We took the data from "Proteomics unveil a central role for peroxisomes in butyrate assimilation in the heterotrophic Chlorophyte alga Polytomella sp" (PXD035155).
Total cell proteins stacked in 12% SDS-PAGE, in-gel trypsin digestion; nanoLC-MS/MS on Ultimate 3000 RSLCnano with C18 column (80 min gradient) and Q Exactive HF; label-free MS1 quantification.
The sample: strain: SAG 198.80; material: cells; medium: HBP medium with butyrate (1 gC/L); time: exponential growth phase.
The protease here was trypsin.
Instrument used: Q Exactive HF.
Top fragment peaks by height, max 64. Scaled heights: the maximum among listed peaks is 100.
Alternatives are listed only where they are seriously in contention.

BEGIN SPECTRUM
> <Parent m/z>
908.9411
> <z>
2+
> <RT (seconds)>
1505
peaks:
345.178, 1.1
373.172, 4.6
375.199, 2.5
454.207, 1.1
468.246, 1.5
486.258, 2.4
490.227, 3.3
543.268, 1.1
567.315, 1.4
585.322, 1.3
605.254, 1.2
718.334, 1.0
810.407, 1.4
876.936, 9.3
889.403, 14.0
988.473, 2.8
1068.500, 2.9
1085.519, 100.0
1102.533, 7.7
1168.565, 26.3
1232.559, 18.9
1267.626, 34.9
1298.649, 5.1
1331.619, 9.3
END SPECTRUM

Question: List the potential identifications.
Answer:
1. ATAEIVM[Oxidation]PVGNLDDEAR (prob. 99%)

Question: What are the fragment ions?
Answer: y3+ at 375.199 | y4+ at 490.227 | y5+ at 605.254 | y6+ at 718.334 | y8+ at 889.403 | y9+ at 988.473 | y10+ at 1085.519 | y10++ at 543.268 | y11+ at 1232.559 | y12+ at 1331.619 | b4+ at 373.172 | b5+ at 486.258 | b6+ at 585.322 | y10-NH3+ at 1068.500 | y11-CH4SO+ at 1168.565 | y12-CH4SO+ at 1267.626 | b5-H2O+ at 468.246 | b6-H2O+ at 567.315 | a4+ at 345.178

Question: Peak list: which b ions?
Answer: b4, b5 and b6.

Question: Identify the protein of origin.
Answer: Fatty acid desaturase domain-containing protein (PPAR00522_LOCUS2161, A0A7S0YAH9, Polytomella parva), residues 46 to 62.